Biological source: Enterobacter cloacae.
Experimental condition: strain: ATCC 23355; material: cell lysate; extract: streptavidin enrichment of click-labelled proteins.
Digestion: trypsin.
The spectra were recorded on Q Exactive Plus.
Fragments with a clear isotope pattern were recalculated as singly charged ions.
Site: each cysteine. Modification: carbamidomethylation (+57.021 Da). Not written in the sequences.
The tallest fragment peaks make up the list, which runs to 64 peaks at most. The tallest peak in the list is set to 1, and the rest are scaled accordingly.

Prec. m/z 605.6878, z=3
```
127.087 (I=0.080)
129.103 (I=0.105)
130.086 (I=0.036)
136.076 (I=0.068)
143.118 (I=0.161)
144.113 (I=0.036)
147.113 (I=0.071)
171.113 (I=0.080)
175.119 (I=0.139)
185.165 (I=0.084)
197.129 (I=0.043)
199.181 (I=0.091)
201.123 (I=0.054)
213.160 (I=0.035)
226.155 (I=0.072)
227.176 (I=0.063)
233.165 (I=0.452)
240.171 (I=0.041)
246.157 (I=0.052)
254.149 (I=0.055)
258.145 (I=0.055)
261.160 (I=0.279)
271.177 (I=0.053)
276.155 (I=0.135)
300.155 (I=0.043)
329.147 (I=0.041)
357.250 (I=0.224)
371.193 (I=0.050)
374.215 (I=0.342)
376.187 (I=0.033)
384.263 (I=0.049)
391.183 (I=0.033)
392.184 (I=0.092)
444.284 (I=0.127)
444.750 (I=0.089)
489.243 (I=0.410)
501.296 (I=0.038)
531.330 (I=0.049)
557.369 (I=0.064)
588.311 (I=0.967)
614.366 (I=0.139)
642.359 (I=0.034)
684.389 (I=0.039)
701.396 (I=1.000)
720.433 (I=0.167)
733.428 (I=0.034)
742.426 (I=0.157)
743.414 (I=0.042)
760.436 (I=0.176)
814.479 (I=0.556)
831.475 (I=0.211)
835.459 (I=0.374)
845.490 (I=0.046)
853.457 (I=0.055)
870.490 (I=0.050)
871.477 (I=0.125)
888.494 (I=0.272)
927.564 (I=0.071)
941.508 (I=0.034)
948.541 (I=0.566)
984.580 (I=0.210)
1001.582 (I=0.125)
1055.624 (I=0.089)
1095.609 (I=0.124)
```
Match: (+43.01)-KVLFTQAGLLLVDQAR (confidence 0.40); else K(+43.01)VLFTQAGLLLVDQAR (confidence 0.40)
Peak assignments (top candidate): 701.396 y6, 588.311 y5, 814.479 y7, 233.165 LF-CO internal, 489.243 y4, 374.215 y3, 261.160 LF internal, 888.494 b8, 831.475 b7, 984.580 y9, 760.436 b6, 143.118 GL-CO internal, 742.426 b6-H2O, 175.119 y1, 871.477 b8-NH3, 1001.582 b9, 199.181 LL-CO internal, 1055.624 y10, 444.750 b8++, 185.165 VL-CO internal, 127.087 b2-H2O++, 171.113 GL internal, 927.564 y8, 227.176 LL internal, 254.149 b2-NH3, 271.177 b2, 246.157 y2, 870.490 b8-H2O, 384.263 b3, 531.330 b4, 743.414 b6-NH3, 501.296 b9++, 144.113 a1, 213.160 VL internal